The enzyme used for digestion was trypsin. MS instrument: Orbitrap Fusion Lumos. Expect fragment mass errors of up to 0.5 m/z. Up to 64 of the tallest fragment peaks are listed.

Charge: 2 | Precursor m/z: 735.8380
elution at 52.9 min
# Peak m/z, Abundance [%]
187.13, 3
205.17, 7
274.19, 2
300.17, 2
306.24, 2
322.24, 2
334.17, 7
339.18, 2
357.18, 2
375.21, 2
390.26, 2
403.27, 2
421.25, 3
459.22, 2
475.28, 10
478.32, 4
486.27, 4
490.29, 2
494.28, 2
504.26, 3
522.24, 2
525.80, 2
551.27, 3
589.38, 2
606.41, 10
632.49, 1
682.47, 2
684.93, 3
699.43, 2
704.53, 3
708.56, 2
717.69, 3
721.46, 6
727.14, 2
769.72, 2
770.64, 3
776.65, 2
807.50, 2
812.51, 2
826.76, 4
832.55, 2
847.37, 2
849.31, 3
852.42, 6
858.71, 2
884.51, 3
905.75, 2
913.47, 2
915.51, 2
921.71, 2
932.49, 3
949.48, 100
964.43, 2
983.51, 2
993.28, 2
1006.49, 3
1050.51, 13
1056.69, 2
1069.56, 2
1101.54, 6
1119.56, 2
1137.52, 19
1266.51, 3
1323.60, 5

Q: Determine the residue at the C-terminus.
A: Arginine, i.e. R.

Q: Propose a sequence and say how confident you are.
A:
1. FGESTPMDQGVFR (99%)

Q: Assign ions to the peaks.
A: 322.24 y2, 478.32 y4, 606.41 y5, 721.46 y6, 852.42 y7, 949.48 y8, 475.28 y8^2, 1050.51 y9, 525.80 y9^2, 1137.52 y10, 1266.51 y11, 1323.60 y12, 205.17 b2, 334.17 b3, 522.24 b5, 932.49 y8-NH3, 187.13 b2-H2O, 504.26 b5-H2O

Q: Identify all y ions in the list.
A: y2, y4, y5, y6, y7, y8, y9, y10, y11 and y12.

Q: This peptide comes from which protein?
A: Semaphorin-7A-like isoform X1 (LOC110081495, A0A6J0U1X4), residues 577 to 589.

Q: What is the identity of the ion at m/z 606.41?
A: m/z 606.41 represents y5, namely the last 5 residues (QGVFR), charge 1+.